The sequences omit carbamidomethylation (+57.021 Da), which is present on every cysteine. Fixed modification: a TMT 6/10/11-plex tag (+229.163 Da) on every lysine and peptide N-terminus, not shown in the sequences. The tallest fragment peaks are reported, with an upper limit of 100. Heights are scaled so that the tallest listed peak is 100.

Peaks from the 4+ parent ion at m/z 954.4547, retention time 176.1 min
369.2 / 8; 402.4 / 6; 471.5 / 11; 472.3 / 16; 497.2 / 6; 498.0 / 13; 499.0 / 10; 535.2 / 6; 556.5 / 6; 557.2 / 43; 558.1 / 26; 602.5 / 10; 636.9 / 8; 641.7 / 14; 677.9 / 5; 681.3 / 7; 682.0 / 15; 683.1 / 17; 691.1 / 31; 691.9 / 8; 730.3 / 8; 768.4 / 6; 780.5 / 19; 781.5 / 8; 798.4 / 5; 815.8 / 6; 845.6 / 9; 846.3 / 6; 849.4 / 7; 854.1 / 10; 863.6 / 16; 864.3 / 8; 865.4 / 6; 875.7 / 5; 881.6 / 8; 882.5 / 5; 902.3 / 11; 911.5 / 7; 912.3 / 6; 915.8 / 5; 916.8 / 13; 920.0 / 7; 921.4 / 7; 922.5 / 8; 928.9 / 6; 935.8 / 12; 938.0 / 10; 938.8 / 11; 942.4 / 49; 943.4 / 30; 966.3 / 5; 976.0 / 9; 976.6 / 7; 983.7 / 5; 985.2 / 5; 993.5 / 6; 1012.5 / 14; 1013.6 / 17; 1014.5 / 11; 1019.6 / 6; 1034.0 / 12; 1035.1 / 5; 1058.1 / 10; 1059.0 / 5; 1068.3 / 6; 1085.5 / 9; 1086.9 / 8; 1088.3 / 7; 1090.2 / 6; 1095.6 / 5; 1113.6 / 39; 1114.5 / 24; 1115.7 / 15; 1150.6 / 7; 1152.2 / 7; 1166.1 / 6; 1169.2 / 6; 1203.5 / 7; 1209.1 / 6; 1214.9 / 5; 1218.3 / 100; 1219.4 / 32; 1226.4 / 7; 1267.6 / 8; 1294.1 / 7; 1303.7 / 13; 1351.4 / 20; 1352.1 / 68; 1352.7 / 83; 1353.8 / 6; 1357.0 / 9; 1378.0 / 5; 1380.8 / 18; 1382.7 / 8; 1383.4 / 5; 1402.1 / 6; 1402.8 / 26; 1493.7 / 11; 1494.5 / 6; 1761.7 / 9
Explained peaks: {"b5": 681.3, "b12^2": 691.1, "y6": 730.3, "b6": 780.5, "b6 isotope": 781.5, "b7-H2O": 863.6, "b7": 881.6, "b7 isotope": 882.5, "y16^2": 935.8, "y8": 942.4, "y8 isotope": 943.4, "b8": 1012.5, "y18^2": 1034.0, "b9": 1113.6, "b9 isotope": 1114.5, "b21-H2O^2": 1150.6, "y22-H3PO4^2": 1169.2, "y22^2": 1218.3, "y23^2": 1267.6, "y25^2": 1352.1, "b12": 1380.8, "y26^2": 1402.1}
Possible identities:
  GPSPLVTMTPAVPAVTPVDEESS(ph)DGEPDQEAVQR: toss-up
  GPSPLVTMTPAVPAVTPVDEES(ph)SDGEPDQEAVQR: long shot
  GPSPLVTMTPAVPAVT(ph)PVDEESSDGEPDQEAVQR: long shot
From protein: Serine/threonine-protein kinase SIK3 (Sik3, Q6P4S6); Species: Mus musculus; Measured neutral mass: 3813.790 Da

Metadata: The origin of the sample is Mus musculus. The protease used was trypsin. Note that the data were acquired on Orbitrap Fusion with CID fragmentation. Fragment m/z values are accurate only to about 0.5.